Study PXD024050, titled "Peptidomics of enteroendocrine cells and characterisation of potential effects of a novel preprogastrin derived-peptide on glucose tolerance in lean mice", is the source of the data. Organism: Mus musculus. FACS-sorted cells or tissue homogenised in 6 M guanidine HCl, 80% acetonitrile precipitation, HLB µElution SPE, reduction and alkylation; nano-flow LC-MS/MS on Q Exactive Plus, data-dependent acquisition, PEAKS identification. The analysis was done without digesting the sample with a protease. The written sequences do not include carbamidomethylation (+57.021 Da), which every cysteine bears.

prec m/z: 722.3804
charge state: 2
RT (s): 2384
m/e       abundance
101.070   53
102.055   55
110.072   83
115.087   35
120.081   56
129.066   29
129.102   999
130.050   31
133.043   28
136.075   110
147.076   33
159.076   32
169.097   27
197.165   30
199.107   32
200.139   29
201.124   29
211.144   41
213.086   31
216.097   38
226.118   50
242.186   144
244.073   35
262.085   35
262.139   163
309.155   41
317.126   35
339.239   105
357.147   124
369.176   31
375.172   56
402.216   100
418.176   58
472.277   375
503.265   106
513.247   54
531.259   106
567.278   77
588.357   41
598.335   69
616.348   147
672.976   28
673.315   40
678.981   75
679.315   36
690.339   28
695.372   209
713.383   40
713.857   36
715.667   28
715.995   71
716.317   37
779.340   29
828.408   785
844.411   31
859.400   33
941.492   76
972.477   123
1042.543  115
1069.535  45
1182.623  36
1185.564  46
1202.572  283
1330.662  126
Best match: IKCTIPGSDPLKD
Confidence in the match: near certain
Not ruled out: nothing close
Formula: C62H106N16O21S
Precursor mass error: +1.6 ppm
Explained intensity: 52%
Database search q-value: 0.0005
Protein match: Phospholipase A2 (Pla2g1b, Q9Z0Y2)
Residues: 31-43
Order not fixed by the main ion series: P6-D9, K12-D13
Annotation: 262.14 [y2 +KD], 472.28 [y4 +PL], 828.41 [y8], 941.49 [y9 +I], 1042.54 [y10 +T], 1202.57 [y11 +C], 1330.66 [y12 +K], 242.19 [b2 +IK], 402.22 [b3 +C], 503.27 [b4 +T], 616.35 [b5 +I], 972.48 [b9], 1069.54 [b10 +P], 1182.62 [b11 +L], 598.34 [b5-H2O], 588.36 [a5], 713.86 [p-NH3²⁺], 211.14 [IP internal], 213.09 [DP internal], 244.07 [CT-H2O internal], 262.09 [CT internal], 339.24 [PLK internal], 375.17 [CTI internal], 567.28 [PGSDPL internal], 133.04 [C(cam) immonium]